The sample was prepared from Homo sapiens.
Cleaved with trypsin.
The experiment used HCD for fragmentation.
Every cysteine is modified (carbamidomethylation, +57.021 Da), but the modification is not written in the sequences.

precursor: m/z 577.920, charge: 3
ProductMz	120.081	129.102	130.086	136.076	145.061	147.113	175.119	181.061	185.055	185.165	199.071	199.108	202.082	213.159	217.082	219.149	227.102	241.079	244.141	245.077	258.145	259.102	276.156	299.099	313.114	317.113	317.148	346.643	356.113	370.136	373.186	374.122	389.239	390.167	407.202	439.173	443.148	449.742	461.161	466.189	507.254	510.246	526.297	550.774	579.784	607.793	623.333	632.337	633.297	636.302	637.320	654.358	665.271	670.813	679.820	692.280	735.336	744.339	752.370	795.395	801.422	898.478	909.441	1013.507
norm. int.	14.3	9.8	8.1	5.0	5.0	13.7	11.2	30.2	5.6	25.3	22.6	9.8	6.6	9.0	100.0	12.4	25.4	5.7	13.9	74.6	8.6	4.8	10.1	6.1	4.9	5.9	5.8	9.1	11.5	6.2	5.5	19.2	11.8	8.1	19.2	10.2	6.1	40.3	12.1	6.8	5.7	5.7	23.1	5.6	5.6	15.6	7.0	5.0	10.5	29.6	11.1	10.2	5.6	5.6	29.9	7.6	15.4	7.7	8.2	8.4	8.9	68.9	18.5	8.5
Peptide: DEESGGGSN(+0.98)PFQHLEK
Match confidence: confident, 99%
Modified residues: deamidation on N9; Calculated monoisotopic mass: 1730.7384 Da; Matched intensity: 64%; From protein: Coatomer subunit gamma-1 (COPG1, Q9Y678); Location: 9-24; Organism: Homo sapiens; Stretches of unproven order: D1-E2
Peak annotations: 217.082 = a_2; 245.077 = b_2; 898.478 = y_7; 449.742 = y_7++; 679.820 = y_13++; 636.302 = y_12++; 526.297 = y_4; 374.122 = b_3; 607.793 = y_11++; 735.336 = y_14-H2O++; 120.081 = F immonium; 147.113 = y_1; 389.239 = y_3; 356.113 = b_3-H2O; 637.320 = y_5-NH3; 654.358 = y_5; 276.156 = y_2; 129.102 = y_1-H2O; 801.422 = y_6; 258.145 = y_2-H2O; 1013.507 = y_8; 752.370 = int PFQHLE; 130.086 = y_1-NH3; 744.339 = y_14++; 623.333 = int PFQHL; 202.082 = int SGG; 507.254 = y_8++; 510.246 = int PFQH; 670.813 = y_13-H2O++; 550.774 = y_9++; 373.186 = int PFQ; 145.061 = int SG; 259.102 = int SGGG